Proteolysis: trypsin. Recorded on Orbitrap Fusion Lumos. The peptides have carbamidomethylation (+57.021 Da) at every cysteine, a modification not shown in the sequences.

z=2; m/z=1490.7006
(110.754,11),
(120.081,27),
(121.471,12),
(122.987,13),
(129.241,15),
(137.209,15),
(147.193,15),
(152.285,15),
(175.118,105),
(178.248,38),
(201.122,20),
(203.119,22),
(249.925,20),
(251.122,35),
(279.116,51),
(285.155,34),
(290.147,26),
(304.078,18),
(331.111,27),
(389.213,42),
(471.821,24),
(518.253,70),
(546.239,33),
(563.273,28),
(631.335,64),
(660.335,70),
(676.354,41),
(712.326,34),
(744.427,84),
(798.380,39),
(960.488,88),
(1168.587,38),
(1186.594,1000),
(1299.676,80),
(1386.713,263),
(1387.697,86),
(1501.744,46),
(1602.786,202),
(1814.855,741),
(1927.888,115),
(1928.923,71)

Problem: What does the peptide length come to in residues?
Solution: It contains 26 residues.

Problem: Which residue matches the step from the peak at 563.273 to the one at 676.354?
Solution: The gap amounts to 113.081; the matching residue is leucine or isoleucine (L/I) at residue mass 113.084.

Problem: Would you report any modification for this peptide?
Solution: No, none.

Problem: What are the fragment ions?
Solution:
ion	m/z
y1 +R	175.118
y2 +D	290.147
y3 +V	389.213
y4 +E	518.253
y5 +L	631.335
y6 +L	744.427
y8 +SE	960.488
y10 +PE	1186.594
y11 +I	1299.676
y12 +S	1386.713
y13 +D	1501.744
y14 +T	1602.786
y16 +PD	1814.855
y17 +N	1928.923
b2 +FM	279.116
b5 +LGN	563.273
b6 +I	676.354
y10-H2O	1168.587
b5-NH3	546.239
a2	251.122
SI internal	201.122
LGN internal	285.155
imm. F	120.081

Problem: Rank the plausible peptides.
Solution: FMLGNINDFNPDTDSIPESELLEVDR [almost certain]

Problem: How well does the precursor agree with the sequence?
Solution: The calculated m/z comes out at 1490.6977, for an error of +2.0 ppm.

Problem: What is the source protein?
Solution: Isoleucine--tRNA ligase (ileS, P41972), residues 654 to 679; it is shared, with other genes numbering 1.

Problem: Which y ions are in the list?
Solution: y1, y2, y3, y4, y5, y6, y8, y10, y11, y12, y13, y14, y16 and y17.

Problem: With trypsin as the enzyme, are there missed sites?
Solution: There are none.